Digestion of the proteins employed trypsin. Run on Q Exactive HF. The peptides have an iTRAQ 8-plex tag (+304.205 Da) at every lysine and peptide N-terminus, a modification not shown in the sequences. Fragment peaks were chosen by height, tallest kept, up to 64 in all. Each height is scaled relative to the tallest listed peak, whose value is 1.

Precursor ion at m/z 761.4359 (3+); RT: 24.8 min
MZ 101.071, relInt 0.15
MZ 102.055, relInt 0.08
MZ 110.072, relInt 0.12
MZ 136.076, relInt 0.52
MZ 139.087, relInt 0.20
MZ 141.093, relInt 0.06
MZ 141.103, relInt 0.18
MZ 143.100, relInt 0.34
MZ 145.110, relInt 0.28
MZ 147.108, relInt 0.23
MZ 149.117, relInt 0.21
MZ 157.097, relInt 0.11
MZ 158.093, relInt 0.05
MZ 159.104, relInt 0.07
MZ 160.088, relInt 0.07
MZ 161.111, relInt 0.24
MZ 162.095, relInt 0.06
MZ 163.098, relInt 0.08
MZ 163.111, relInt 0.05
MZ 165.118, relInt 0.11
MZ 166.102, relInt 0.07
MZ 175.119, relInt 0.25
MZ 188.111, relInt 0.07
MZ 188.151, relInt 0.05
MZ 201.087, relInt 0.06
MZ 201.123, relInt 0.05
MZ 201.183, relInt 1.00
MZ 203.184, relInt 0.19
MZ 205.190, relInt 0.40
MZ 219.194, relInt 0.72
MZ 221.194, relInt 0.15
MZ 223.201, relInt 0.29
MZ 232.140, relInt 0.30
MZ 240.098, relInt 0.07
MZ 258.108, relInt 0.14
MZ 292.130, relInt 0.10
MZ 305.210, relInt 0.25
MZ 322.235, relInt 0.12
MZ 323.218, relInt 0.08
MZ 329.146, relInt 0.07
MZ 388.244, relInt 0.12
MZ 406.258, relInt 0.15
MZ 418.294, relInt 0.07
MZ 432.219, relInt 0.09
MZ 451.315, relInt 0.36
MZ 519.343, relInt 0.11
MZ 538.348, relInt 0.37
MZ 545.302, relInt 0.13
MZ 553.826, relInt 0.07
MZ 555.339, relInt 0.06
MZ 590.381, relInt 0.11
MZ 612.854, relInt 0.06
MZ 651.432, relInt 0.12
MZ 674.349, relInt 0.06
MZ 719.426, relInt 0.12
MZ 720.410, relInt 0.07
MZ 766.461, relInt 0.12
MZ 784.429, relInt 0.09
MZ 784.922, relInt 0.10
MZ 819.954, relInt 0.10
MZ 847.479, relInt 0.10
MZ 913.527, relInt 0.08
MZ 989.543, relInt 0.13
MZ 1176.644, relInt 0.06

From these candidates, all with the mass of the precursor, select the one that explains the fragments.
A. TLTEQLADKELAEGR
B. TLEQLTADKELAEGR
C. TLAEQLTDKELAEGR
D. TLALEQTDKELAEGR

Answer: C (TLAEQLTDKELAEGR). Looking at matched b and y ions, we get 9 for A, 9 for B, 12 for C and 10 for D.

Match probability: 0.90
Explained peaks: 101.071 (immonium Q), 102.055 (immonium E), 158.093 (y1-NH3), 175.119 (y1), 232.140 (y2), 305.210 (intact tag), 406.258 (b1), 432.219 (y4), 519.343 (b2), 545.302 (y5), 553.826 (y7++), 590.381 (b3), 674.349 (y6), 719.426 (b4), 847.479 (b5), 1176.644 (b8)